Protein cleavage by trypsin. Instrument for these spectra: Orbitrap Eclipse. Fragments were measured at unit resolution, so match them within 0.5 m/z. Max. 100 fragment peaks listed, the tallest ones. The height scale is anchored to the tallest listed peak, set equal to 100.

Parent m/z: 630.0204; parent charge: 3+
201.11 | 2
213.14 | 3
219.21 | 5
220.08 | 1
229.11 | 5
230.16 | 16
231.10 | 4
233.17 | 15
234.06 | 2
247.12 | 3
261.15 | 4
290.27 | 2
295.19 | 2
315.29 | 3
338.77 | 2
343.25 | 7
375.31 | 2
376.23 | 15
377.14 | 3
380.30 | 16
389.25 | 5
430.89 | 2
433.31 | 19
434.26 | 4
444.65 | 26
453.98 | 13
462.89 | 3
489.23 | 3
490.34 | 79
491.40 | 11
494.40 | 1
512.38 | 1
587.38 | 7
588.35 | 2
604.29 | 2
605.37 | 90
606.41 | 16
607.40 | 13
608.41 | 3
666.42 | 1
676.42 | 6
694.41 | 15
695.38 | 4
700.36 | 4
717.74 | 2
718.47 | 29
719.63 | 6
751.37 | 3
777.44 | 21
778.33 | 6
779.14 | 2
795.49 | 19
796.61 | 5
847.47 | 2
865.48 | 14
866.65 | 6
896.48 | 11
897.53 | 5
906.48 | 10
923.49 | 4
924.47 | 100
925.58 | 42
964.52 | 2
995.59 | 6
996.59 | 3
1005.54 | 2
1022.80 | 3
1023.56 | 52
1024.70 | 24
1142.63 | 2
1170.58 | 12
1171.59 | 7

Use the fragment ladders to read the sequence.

The precursor sits at m/z 630.0204 with charge 3+, so the neutral mass is 1887.039 Da.

We read the y series from the C-terminus, starting from water plus a proton (19.018):
y1 376.23: +357.21 = K(+229.16)
y2 433.31: +57.08 = G
y3 490.34: +57.03 = G
y4 605.37: +115.03 = D
y5 718.47: +113.10 = L/I
y6 865.48: +147.01 = F
y7 964.52: +99.04 = V
How far from the last y ion to MH+? 923.53 = a gap, not read here

Start at 1.007 (a proton) and follow the b series from the N-terminus:
b1 343.25: +342.24 = L/I with the terminal +229.16
b? 694.41: +351.16 = a gap, not read here
b? 795.49: +101.08 = T
b? 924.47: +128.98 = E
b? 1023.56: +99.09 = V
b? 1170.58: +147.02 = F

So far the sequence reads (tmt)-L<gap 351.16>TEVFLDGGK(tmt), with masses in place of the unread parts. Leu and Ile weigh the same, so both are written L.

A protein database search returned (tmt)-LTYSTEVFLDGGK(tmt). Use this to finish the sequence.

TYS weighs 351.143, for the gap of 351.16.
Calculated mass 1887.040 Da; observed 1887.039 Da.

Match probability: 99%
Interpreted peaks:
924.47,b6
605.37,y4
490.34,y3
1023.56,b7
925.58,b6 isotope
718.47,y5
1024.70,b7 isotope
777.44,b5-H2O
795.49,b5
433.31,y2
606.41,y4 isotope
376.23,y1
694.41,b4
865.48,y6
453.98,b6-H2O 2+
1170.58,b8
896.48,a6
491.40,y3 isotope
906.48,b6-H2O
587.38,y4-H2O
343.25,b1
1171.59,b8 isotope
719.63,y5 isotope
866.65,y6 isotope
778.33,b5-H2O isotope
676.42,b4-H2O
796.61,b5 isotope
695.38,b4 isotope
434.26,y2 isotope
462.89,b6 2+
315.29,a1
377.14,y1 isotope
847.47,y6-H2O
964.52,y7